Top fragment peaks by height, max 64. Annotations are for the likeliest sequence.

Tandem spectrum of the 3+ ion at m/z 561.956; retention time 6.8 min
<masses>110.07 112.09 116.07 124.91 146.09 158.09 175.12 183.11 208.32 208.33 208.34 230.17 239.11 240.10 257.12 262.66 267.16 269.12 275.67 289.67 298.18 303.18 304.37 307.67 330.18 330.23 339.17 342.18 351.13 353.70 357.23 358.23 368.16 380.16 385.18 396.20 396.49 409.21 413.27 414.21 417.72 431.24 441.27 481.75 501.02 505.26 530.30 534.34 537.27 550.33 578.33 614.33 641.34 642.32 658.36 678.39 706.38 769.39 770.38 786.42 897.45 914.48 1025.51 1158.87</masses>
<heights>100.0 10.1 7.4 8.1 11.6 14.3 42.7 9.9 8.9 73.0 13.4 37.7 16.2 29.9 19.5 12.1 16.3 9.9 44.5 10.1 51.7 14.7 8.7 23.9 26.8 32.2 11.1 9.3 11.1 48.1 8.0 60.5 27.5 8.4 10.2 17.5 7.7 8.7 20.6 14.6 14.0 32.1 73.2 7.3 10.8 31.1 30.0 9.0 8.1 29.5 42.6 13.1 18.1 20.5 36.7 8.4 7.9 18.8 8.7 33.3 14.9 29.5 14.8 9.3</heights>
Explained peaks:
  175.12 y1+ +R
  303.18 y2+ +Q
  431.24 y3+ +Q
  530.30 y4+ +V
  658.36 y5+ +Q
  786.42 y6+ +Q
  914.48 y7+ +Q
  358.23 b1+ +[+229.1629]-Q
  505.26 b2+ +M[+15.9949]
  642.32 b3+ +H
  770.38 b4+ +Q
  158.09 y1-NH3+
  414.21 y3-NH3+
  641.34 y5-NH3+
  769.39 y6-NH3+
  897.45 y7-NH3+
  1025.51 y8-NH3+
  441.27 b2-CH4SO+
  578.33 b3-CH4SO+
  706.38 b4-CH4SO+
  330.23 a1+
  614.33 a3+
  257.12 internal-QQ
  385.18 internal-QQQ
  110.07 H immonium
  112.09 R-NH3 immonium
  230.17 intact tag
Best hit: [+229.1629]-QM[+15.9949]HQQQQVQQR
Est. probability: 0.99
Other possibilities: none
Modified residues: a TMT 6/10/11-plex tag on the N-terminus and oxidation on M2
Cleavages seen: 10 of 10
Source protein: Nuclear receptor coactivator 2 (NCOA2, Q15596)
Protein positions: 1251-1261

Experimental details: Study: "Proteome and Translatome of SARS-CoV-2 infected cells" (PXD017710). Sample: Homo sapiens. Experimental condition: run type: fraction series; material: cells; fraction: 3. Protein digestion was performed with trypsin. The mass spectrometer used was Q Exactive HF, with HCD as the fragmentation method.